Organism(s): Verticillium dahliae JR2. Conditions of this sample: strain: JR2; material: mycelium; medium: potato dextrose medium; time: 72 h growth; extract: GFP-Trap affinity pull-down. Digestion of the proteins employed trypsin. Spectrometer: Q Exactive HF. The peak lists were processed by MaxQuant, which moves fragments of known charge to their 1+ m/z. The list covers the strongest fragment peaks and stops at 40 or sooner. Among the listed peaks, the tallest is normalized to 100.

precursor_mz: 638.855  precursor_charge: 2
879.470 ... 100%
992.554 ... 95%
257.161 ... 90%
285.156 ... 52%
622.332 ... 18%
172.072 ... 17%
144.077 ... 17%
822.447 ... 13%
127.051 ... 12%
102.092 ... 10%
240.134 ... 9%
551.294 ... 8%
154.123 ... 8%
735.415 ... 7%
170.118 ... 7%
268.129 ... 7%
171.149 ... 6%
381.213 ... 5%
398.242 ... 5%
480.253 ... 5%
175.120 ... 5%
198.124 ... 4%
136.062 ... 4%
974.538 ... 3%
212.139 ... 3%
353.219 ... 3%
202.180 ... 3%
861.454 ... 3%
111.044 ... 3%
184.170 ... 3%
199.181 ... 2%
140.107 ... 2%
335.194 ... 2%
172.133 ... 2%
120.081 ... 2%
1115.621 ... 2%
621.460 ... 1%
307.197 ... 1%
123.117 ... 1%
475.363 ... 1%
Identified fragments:
175.12 → y1+
480.25 → y4+
551.29 → y5+
622.33 → y6+
735.42 → y7+
822.45 → y8+
879.47 → y9+
992.55 → y10+
172.07 → b1+
285.16 → b2+
398.24 → b3+
861.45 → y9-H2O+
974.54 → y10-H2O+
268.13 → b2-NH3+
381.21 → b3-NH3+
144.08 → a1+
257.16 → a2+
120.08 → F immonium
Assignment: [+57.0215]-NLIGSLAASAFR
Match confidence: medium, 75%
Next best: none
Measured neutral mass: 1275.695 Da